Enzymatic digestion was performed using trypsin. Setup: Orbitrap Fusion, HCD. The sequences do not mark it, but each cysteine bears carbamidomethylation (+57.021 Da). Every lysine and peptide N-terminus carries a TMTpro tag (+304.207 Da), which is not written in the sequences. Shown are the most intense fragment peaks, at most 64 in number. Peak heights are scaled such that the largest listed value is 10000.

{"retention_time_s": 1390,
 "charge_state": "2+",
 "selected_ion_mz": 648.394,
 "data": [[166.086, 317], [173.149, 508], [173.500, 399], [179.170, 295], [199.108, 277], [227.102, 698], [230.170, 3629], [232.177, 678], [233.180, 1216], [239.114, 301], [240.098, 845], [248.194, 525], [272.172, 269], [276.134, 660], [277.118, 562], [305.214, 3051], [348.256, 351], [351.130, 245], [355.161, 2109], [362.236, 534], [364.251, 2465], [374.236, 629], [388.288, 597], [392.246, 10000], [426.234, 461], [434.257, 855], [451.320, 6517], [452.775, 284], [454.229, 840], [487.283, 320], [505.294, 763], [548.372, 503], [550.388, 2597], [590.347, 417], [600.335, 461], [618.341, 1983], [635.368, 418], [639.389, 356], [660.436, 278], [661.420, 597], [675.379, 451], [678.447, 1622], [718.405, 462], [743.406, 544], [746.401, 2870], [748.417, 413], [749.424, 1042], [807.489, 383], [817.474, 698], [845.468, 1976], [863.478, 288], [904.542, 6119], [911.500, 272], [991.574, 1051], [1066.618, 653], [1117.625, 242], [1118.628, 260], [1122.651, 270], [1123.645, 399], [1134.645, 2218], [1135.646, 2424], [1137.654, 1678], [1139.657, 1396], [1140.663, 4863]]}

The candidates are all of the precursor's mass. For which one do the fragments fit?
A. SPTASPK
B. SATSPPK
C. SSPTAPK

A, peptide SPTASPK. Ion matches (b and y): 9 for A, 7 for B and 7 for C.

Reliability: 90%
Matched peaks: b1 at 392.246; y1 at 451.320; y6 at 904.542; tag ion at 305.214; a1 at 364.251; b6 at 845.468; internal PTASP at 454.229; a6 at 817.474; y2 at 548.372; b3 at 590.347; b5 at 748.417; y5 at 807.489; prec-H2O 2+ at 639.389; y6 2+ at 452.775